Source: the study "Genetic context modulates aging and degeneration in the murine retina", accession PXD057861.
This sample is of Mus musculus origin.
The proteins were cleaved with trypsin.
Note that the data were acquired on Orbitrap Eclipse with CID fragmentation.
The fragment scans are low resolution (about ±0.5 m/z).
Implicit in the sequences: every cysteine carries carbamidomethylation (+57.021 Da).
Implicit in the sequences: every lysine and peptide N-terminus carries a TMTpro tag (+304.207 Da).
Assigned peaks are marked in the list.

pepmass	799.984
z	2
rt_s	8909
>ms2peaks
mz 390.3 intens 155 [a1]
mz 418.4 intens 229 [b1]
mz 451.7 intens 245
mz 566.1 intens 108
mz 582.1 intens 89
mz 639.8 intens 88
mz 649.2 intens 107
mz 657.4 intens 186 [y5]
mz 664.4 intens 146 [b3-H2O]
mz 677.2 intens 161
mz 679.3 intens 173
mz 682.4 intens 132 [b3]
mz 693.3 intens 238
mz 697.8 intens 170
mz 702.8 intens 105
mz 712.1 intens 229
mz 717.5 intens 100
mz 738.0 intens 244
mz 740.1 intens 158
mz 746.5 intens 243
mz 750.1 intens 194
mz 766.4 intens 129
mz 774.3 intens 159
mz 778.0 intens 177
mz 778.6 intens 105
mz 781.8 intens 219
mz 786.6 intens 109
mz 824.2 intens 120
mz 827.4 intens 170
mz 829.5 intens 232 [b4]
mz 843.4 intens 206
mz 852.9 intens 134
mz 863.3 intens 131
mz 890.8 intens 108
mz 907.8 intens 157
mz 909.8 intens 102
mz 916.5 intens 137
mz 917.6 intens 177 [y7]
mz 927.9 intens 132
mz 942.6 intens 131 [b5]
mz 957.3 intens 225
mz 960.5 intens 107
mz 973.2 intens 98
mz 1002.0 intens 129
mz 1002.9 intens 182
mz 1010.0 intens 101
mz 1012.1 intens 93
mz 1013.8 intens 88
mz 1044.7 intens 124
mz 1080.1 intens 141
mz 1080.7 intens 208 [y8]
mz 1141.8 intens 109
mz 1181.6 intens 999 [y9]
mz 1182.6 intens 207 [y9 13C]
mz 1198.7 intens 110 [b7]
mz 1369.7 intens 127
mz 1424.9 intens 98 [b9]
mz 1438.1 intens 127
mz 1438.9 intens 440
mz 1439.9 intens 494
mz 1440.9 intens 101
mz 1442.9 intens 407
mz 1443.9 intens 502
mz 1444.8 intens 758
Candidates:
  ITYFIQQLLR	0.99
Molecular formula: C70[13C]7H124N16[15N]2O18
Calculated mass: 1597.9517 Da
Explained intensity: 24%
Bonds covered: 7 of 9
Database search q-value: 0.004